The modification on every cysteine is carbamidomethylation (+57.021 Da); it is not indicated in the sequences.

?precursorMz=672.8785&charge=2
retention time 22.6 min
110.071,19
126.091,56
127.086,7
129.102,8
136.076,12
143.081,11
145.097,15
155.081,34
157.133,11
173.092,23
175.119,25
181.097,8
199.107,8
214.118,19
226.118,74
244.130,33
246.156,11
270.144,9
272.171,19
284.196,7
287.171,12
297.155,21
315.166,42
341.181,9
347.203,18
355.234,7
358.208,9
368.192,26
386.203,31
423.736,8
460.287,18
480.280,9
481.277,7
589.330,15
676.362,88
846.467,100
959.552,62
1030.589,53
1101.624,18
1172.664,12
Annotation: y1 +R = 175.119 | y2 +A = 246.156 | y3 +T = 347.203 | y4 +L = 460.287 | y5 +E = 589.330 | y6 +S = 676.362 | y7 +K(ac) = 846.467 | y7 2+ = 423.736 | y8 +I = 959.552 | y8 2+ = 480.280 | y9 +A = 1030.589 | y10 +A = 1101.624 | y11 +A = 1172.664 | b2 +AT = 173.092 | b3 +A = 244.130 | b4 +A = 315.166 | b5 +A = 386.203 | b2-H2O = 155.081 | b3-H2O = 226.118 | b4-H2O = 297.155 | b5-H2O = 368.192 | b6-H2O = 481.277 | a2 = 145.097 | a4 = 287.171 | a5 = 358.208 | int. AA = 143.081 | int. AAA = 214.118 | int. IK(ac) = 284.196 | int. AIK(ac) = 355.234 | K(ac)-NH3 immonium = 126.091
Potential peptides:
* ATAAAIK(ac)SELTAR 0.99
Modifications: acetylation on K7
Elemental formula: C57H101N17O20
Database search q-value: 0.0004
Taxon: Streptomyces coelicolor

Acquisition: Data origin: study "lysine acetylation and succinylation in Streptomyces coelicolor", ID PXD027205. The sample is from Streptomyces coelicolor. The study maps lysine acetylation and succinylation in Streptomyces coelicolor and tests how deleting the sirtuin-type deacylases CobB1 and CobB2 changes them. Wild type was profiled for the acetylome, and wild type, ∆SccobB1 and ∆SccobB2 were quantified in three biological replicates after antibody enrichment of acetylated or succinylated peptides. Sample details: strain: M145; material: mycelium cells; medium: TSB with 50 mM glucose; time: log phase, 2 days. Enzymatic digestion was performed using trypsin. The spectra come from Q Exactive HF-X, and fragmentation was by HCD.